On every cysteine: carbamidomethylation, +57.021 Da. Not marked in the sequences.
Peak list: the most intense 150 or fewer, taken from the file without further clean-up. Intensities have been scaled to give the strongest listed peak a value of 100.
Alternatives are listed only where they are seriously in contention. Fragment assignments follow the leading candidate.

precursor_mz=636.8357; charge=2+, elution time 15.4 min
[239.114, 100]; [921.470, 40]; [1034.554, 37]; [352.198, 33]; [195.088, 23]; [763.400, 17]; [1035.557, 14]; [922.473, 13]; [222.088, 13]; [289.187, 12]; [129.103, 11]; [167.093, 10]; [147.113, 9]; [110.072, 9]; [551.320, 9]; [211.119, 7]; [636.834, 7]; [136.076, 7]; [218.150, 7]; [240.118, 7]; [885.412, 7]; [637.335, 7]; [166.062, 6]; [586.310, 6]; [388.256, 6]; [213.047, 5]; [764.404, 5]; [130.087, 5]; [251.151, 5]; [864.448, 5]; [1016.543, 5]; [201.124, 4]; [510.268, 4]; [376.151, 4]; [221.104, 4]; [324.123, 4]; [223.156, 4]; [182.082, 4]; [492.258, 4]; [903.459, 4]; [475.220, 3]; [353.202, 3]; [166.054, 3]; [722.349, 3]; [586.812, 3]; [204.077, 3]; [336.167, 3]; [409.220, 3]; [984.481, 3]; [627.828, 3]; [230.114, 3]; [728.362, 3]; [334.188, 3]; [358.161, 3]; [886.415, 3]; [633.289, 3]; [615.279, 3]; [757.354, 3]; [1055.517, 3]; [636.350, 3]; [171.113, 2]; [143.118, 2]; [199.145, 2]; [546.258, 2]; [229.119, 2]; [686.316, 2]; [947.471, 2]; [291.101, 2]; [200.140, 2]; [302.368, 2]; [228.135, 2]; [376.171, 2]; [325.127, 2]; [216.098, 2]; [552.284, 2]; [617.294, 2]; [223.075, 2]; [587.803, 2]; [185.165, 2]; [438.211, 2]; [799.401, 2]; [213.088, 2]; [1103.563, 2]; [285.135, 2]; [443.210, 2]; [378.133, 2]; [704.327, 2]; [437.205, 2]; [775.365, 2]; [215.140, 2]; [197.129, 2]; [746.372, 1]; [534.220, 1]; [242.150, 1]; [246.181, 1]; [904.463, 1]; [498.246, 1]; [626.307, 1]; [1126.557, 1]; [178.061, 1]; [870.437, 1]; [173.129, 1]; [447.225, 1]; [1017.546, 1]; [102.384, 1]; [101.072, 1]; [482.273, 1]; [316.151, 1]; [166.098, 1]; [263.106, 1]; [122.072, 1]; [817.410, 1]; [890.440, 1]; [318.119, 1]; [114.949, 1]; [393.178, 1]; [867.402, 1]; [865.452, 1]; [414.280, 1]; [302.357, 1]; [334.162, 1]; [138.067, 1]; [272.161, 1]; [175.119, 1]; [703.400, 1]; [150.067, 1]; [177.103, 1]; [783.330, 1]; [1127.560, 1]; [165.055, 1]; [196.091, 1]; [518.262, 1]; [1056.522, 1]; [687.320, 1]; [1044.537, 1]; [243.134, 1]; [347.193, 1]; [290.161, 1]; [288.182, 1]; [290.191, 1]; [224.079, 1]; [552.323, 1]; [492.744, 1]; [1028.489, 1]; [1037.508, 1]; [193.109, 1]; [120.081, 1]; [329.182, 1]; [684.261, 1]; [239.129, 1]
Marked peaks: y(1) at 147.113; y(2) at 218.150; y(3) at 289.187; y(4) at 388.256; y(5) at 551.320; y(7) at 763.400; y(8) at 864.448; y(9) at 921.470; y(10) at 1034.554; y(11)++ at 586.310; b(2) at 239.114; b(3) at 352.198; b(4) at 409.220; b(5) at 510.268; b(7) at 722.349; b(8) at 885.412; b(8)++ at 443.210; b(9) at 984.481; b(9)++ at 492.744; b(10) at 1055.517; b(11) at 1126.557; y(1)-H2O at 129.103; y(1)-NH3 at 130.087; y(2)-H2O at 200.140; y(2)-NH3 at 201.124; y(3)-NH3 at 272.161; y(7)-NH3 at 746.372; y(9)-H2O at 903.459; y(10)-H2O at 1016.543; b(2)-H2O at 221.104; b(3)-H2O at 334.188; b(5)-H2O at 492.258; b(8)-H2O at 867.402; b(10)-H2O at 1037.508; a(2) at 211.119; a(5) at 482.273; parent-H2O++ at 627.828; parent++ at 636.834; IG-CO internal at 143.118; IG internal at 171.113; PD internal at 213.088; HI-CO internal at 223.156; VAA internal at 242.150; HI internal at 251.151; PDY internal at 376.151; PDYV internal at 475.220; PDYVA internal at 546.258; PDYVAA internal at 617.294; Imm-H at 110.072; Imm-Y at 136.076; b(2) 13C at 240.118; y(3) 13C at 290.191; b(3) 13C at 353.202; y(5) 13C at 552.323; y(11)++ 13C at 586.812; parent++ 13C at 637.335; y(7) 13C at 764.404; y(8) 13C at 865.452; b(8) 13C at 886.415; y(9)-H2O 13C at 904.463; y(9) 13C at 922.473; y(10)-H2O 13C at 1017.546; y(10) 13C at 1035.557; b(10) 13C at 1056.522; b(11) 13C at 1127.560
Top candidate: THIGTPDYVAAK, probability 99%
Mods: none | Formula: C57H89N15O18 | Theoretical neutral mass: 1271.6510 Da | Mass error: +4.6 ppm | Explained intensity: 72% | Bonds covered: 10 of 11 | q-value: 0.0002 | Protein's organism: Legionella pneumophila | Neutral mass: 1271.657 Da | Cleavage: one end was not made by the enzyme

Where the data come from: In terms of species, the sample is from Legionella pneumophila. The peptides come from proteins digested with trypsin. Instrument: Q Exactive, HCD.